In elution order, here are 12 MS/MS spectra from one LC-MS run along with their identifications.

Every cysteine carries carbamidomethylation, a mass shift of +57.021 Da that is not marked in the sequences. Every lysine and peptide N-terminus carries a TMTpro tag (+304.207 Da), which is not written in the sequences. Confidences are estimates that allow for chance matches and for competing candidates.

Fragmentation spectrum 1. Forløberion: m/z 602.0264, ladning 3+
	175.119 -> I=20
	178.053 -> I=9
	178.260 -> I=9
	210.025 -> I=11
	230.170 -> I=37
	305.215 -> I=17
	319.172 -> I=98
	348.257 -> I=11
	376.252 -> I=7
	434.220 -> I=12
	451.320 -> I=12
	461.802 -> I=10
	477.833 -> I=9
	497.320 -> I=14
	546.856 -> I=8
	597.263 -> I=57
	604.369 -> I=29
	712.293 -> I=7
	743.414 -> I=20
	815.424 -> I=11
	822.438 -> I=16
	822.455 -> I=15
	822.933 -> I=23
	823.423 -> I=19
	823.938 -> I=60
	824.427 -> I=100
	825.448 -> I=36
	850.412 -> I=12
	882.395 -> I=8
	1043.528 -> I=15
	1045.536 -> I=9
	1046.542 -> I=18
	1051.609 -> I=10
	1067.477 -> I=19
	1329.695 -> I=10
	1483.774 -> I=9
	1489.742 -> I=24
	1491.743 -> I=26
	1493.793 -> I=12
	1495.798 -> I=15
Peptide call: ATEEDKAK
Confidence in the match: strong
Calculated mass: 1803.0560 Da; Bonds covered: 3 of 7; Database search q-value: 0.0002; Protein: Vacuolar protein sorting-associated protein 4A (Vps4a, Q8VEJ9); Protein positions: 16-23; Stretches of unproven order: T2-D5, K6-A7
Peak identities: whole tag = 305.215, a1 = 348.257, b1 = 376.252, y1 = 451.320, y3++ = 477.833, b5 = 850.412
Probably mixed in: KGQAVDYDGSR (3+, m/z 602.00): y1 = 175.119, y3 = 319.172, y5 = 597.263, y6 = 712.293, y8 = 882.395, y10 = 1067.477

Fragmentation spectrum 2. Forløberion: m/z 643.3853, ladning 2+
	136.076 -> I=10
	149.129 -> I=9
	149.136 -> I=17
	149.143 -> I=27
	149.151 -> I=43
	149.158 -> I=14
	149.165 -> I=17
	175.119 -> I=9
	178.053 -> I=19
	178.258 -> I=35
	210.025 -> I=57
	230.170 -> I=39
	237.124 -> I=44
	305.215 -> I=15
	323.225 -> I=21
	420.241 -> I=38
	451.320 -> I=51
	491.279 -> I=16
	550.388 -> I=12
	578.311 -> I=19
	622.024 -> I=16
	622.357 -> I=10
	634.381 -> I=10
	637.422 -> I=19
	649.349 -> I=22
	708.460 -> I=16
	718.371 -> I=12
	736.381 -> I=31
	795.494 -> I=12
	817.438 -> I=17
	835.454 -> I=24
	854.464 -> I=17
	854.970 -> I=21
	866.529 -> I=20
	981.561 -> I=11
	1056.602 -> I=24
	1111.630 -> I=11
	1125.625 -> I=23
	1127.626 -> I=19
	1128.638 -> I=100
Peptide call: DASASVK
Confidence in the match: very strong
Calculated mass: 1284.7535 Da; Bonds covered: 6 of 6; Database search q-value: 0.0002; Protein: Spliceosome-associated protein CWC27 homolog (Cwc27, Q3TKY6); Protein positions: 293-299; Stretches of unproven order: none
Peak identities: whole tag = 305.215, b1 = 420.241, y1 = 451.320, b2 = 491.279, y2 = 550.388, b3 = 578.311, p-H2O++ = 634.381, y3 = 637.422, b4 = 649.349, y4 = 708.460, b5-H2O = 718.371, b5 = 736.381, y5 = 795.494, b6-H2O = 817.438, b6 = 835.454, y6 = 866.529

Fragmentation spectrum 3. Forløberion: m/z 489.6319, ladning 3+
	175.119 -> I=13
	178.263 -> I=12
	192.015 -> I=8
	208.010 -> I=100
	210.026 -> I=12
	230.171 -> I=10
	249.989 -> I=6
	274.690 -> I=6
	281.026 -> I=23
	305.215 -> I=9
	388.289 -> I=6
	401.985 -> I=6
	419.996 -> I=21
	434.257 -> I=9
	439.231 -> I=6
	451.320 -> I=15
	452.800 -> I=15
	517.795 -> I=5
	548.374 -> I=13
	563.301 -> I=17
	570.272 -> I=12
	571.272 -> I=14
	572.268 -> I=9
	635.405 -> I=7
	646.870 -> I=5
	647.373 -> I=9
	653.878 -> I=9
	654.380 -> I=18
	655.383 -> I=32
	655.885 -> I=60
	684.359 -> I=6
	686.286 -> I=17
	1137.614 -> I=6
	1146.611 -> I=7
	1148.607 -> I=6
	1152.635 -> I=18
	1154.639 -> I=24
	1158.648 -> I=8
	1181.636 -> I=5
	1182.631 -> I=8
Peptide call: EELRSPK
Confidence in the match: strong
Calculated mass: 1465.8750 Da; Bonds covered: 5 of 6; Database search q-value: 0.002; Protein: Serpin H1 (Serpinh1, P19324); Protein positions: 373-379; Stretches of unproven order: L3-R4
Peak identities: y2++ = 274.690, whole tag = 305.215, b1 = 434.257, y1 = 451.320, y5++ = 452.800, y2 = 548.374, b2 = 563.301, y3 = 635.405

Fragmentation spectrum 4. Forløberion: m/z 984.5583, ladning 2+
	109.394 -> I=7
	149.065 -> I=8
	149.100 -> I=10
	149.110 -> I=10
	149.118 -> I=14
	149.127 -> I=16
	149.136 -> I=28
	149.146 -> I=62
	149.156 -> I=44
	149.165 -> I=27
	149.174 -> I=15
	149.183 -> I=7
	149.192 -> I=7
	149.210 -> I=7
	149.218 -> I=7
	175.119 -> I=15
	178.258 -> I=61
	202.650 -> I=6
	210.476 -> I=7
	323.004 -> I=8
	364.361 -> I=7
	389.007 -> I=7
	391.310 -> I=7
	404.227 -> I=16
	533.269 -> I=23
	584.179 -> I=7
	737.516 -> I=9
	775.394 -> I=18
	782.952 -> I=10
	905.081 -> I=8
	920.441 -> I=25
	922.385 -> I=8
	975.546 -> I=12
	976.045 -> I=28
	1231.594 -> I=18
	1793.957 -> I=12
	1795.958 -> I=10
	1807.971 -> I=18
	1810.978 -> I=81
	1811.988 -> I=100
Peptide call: KAQQELEEQTR
Confidence in the match: very strong
Calculated mass: 1967.0933 Da; Bonds covered: 5 of 10; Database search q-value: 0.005; Protein: Moesin (Msn, P26041); Protein positions: 360-370; Stretches of unproven order: A2-E5, L6-E7, Q9-T10
Peak identities: y1 = 175.119, y3 = 404.227, y4 = 533.269, b1 = 737.516, y6 = 775.394, b8++ = 782.952, p-H2O++ = 975.546, p-NH3++ = 976.045, y10 = 1231.594

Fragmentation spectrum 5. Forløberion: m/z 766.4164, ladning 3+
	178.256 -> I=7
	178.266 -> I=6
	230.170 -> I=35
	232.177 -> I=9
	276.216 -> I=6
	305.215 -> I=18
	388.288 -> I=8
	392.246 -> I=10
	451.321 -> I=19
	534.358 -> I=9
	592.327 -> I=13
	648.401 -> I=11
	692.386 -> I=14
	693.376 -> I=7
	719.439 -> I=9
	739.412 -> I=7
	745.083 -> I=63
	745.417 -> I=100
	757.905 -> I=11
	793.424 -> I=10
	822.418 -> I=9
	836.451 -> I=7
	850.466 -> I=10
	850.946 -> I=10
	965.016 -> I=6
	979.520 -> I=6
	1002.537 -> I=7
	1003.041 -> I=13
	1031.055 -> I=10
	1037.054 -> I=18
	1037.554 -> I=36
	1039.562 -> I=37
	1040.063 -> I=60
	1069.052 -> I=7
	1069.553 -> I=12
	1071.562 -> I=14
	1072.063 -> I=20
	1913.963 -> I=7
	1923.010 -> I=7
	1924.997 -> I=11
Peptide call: SAETEKEMANM(+15.99)K
Confidence in the match: strong
Calculated mass: 2296.2225 Da; Bonds covered: 8 of 11; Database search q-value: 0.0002; Stretches of unproven order: A2-E3, K6-E7, N10-M11
Peak identities: whole tag = 305.215, b1 = 392.246, y1 = 451.321, y2-CH4SO = 534.358, b3 = 592.327, y3-CH4SO = 648.401, b7++ = 692.386, b4 = 693.376, y4-CH4SO = 719.439, p-CH4SO+++ = 745.083, p-CH4SO+++ iso1 = 745.417, b8++ = 757.905, b9++ = 793.424, b5 = 822.418, y6-CH4SO = 979.520

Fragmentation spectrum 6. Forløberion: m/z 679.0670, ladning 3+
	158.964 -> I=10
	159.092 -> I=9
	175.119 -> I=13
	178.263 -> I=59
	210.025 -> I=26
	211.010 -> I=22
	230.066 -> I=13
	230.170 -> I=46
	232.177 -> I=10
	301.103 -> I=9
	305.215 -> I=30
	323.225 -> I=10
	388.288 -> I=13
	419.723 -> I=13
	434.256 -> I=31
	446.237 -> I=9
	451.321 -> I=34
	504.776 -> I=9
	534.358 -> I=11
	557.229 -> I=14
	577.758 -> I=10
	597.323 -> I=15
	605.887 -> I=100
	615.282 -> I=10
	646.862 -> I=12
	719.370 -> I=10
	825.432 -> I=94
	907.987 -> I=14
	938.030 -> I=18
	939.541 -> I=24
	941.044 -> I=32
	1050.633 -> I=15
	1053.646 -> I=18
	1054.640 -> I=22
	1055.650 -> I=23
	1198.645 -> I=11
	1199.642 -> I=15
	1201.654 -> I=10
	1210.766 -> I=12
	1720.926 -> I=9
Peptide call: EYIDPETKK
Confidence in the match: strong
Calculated mass: 2034.1819 Da; Bonds covered: 4 of 8; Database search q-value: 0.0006; Stretches of unproven order: I3-D4, P5-K8
Peak identities: whole tag = 305.215, b1 = 434.256, y1 = 451.321, b2 = 597.323, y5++ = 605.887, b4 = 825.432, y5 = 1210.766

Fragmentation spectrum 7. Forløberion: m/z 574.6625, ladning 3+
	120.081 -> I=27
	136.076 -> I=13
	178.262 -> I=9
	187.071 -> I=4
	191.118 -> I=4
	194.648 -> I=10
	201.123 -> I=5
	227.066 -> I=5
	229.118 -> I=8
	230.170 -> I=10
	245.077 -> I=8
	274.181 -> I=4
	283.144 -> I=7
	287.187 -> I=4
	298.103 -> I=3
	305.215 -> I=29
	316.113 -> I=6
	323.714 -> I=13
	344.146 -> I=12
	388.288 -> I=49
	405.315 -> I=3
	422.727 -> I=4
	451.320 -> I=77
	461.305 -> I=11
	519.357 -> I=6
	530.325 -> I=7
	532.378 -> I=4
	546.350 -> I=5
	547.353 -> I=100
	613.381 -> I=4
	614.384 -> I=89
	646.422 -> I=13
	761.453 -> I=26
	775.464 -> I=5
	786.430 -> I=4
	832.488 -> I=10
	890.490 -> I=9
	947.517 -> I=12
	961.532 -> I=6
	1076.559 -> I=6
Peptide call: ALGTQGNSTHK
Confidence in the match: strong
Calculated mass: 1720.9717 Da; Bonds covered: 4 of 10; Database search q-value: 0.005; Protein: F-box/WD repeat-containing protein 9 (Fbxw9, F8VPX2); Protein positions: 216-226; Stretches of unproven order: A1-G3, T4-Q5, N7-H10
Peak identities: whole tag = 305.215, y1 = 451.320, b3 = 546.350, b5 = 775.464, b6 = 832.488, y5 = 890.490, y6 = 947.517

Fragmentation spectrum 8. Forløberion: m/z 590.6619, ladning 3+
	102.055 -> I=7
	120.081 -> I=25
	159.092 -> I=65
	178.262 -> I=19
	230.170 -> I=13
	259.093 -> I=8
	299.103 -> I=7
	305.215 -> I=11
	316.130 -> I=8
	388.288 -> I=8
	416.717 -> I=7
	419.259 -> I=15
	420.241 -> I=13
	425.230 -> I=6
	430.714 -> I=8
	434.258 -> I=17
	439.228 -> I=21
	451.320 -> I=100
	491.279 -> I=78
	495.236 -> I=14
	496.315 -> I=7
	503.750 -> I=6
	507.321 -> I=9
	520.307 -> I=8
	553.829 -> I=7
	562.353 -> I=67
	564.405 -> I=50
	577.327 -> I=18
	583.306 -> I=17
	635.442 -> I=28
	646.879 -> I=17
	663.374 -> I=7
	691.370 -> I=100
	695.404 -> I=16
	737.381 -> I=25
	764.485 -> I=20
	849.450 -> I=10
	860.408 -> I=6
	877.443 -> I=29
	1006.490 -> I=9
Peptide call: NTGNWEEALK
Confidence in the match: very strong
Calculated mass: 1768.9605 Da; Bonds covered: 9 of 9; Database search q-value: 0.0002; Protein: tRNA methyltransferase 10 homolog C (Trmt10c, Q3UFY8); Protein positions: 360-369; Stretches of unproven order: none
Peak identities: Imm-E = 102.055, Imm-W = 159.092, internal EE = 259.093, whole tag = 305.215, internal WE = 316.130, b1 = 419.259, y1 = 451.320, b2 = 520.307, y2 = 564.405, b3 = 577.327, y3 = 635.442, a4 = 663.374, b4 = 691.370, y4 = 764.485, a5 = 849.450, b5 = 877.443, b6 = 1006.490

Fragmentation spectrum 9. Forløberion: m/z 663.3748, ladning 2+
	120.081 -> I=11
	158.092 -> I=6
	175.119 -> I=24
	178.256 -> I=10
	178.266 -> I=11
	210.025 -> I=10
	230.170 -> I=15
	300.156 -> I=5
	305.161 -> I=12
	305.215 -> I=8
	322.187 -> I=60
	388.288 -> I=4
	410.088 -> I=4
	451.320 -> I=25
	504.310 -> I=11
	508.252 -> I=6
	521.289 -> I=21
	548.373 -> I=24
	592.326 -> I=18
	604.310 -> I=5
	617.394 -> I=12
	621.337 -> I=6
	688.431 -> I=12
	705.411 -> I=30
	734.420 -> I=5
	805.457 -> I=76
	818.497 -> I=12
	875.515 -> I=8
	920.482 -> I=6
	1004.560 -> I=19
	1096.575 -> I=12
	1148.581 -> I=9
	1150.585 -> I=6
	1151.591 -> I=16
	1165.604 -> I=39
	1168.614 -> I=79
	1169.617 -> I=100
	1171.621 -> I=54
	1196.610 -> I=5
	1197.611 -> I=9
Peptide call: TDALLGEFR
Confidence in the match: very strong
Calculated mass: 1324.7312 Da; Bonds covered: 8 of 8; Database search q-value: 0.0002; Protein: Dysferlin (Dysf, Q9ESD7); Protein positions: 296-304; Stretches of unproven order: none
Peak identities: Imm-F = 120.081, y1-NH3 = 158.092, y1 = 175.119, internal DAL = 300.156, y2-NH3 = 305.161, whole tag = 305.215, y2 = 322.187, y4 = 508.252, b2 = 521.289, b3 = 592.326, y5-NH3 = 604.310, y5 = 621.337, b4 = 705.411, y6 = 734.420, y7 = 805.457, b5 = 818.497, b6 = 875.515, y8 = 920.482, b7 = 1004.560

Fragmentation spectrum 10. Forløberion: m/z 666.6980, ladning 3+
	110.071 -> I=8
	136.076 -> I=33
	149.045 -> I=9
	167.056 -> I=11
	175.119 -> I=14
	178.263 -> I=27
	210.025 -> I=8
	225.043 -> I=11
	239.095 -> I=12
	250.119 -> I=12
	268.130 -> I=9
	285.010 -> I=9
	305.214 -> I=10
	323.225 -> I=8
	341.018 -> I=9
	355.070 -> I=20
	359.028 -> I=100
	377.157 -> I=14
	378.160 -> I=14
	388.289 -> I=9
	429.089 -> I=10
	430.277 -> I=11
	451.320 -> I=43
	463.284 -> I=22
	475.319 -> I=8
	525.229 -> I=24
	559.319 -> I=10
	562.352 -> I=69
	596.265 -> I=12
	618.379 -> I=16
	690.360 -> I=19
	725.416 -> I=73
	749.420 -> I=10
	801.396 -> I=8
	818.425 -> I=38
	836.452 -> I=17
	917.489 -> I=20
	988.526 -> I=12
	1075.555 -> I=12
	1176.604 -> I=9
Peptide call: SAVYPTSAVQMEAALR
Confidence in the match: strong
Calculated mass: 1997.0577 Da; Bonds covered: 12 of 15; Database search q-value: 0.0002; Protein: Mitochondrial peptide methionine sulfoxide reductase (Msra, Q9D6Y7); Protein positions: 157-172; Stretches of unproven order: S1-A2, A13-L15
Peak identities: Imm-Y = 136.076, y1 = 175.119, whole tag = 305.214, y4 = 430.277, b2 = 463.284, y5 = 559.319, b3 = 562.352, y6 = 690.360, b4 = 725.416, y7-NH3 = 801.396, y7 = 818.425, y8 = 917.489, y9 = 988.526, y10 = 1075.555, y11 = 1176.604

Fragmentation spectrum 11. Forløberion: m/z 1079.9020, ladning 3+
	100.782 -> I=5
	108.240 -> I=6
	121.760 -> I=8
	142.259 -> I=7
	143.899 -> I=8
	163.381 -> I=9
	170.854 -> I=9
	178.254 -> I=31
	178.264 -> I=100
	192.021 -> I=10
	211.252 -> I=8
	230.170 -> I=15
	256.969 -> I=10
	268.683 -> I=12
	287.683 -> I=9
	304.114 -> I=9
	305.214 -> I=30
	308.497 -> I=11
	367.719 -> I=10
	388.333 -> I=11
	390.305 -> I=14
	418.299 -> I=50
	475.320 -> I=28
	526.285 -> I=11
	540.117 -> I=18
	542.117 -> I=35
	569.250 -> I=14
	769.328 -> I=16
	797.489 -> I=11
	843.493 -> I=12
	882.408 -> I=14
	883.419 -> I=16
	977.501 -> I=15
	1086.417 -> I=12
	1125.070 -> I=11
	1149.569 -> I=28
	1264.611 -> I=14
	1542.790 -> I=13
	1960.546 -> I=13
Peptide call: LGPPSSPSAADKEENPAVLAESCFR
Confidence in the match: strong
Calculated mass: 3236.6633 Da; Bonds covered: 8 of 24; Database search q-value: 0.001; Protein: Protein EFR3 homolog A (Efr3a, Q8BG67); Protein positions: 215-239; Stretches of unproven order: P3-S6, P7-D11, K12-N15, P16-V18, A20-E21, S22-R25
Peak identities: whole tag = 305.214, a1 = 390.305, b1 = 418.299, b2 = 475.320, y4 = 569.250, y6 = 769.328, b6 = 843.493, y7 = 882.408, y14++ = 977.501, y10 = 1149.569

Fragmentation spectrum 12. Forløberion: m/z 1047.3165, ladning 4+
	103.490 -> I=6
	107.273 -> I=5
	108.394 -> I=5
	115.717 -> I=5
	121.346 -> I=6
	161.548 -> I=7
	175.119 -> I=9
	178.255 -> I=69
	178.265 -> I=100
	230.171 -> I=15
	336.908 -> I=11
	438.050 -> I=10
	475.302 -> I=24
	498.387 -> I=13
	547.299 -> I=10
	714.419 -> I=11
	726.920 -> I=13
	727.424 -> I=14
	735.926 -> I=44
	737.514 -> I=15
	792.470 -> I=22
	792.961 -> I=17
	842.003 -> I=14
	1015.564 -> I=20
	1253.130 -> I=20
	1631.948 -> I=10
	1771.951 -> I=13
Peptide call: KPDYVTTGIVPDWGDSIEVKDEDQIQGLR
Confidence in the match: strong
Calculated mass: 4185.2415 Da; Bonds covered: 7 of 28; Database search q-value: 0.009; Protein: Methionine aminopeptidase 1D, mitochondrial (Metap1d, Q9CPW9); Protein positions: 70-98; Stretches of unproven order: P2-D3, Y4-G8, P11-D23, Q24-L28
Peak identities: y1 = 175.119, b3++ = 475.302, y6 = 714.419, b8-H2O++ = 726.920, b8-NH3++ = 727.424, b8++ = 735.926, b1 = 737.514, b9++ = 792.470, b10++ = 842.003

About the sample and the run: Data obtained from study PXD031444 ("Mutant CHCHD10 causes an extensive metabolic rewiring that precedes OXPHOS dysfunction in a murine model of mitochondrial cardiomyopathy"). In terms of species, the sample is from Mus musculus. Conditions of this sample: material: heart. Proteins were cut into peptides with trypsin. The measurements used Orbitrap Fusion Lumos as the mass spectrometer and HCD for fragmentation.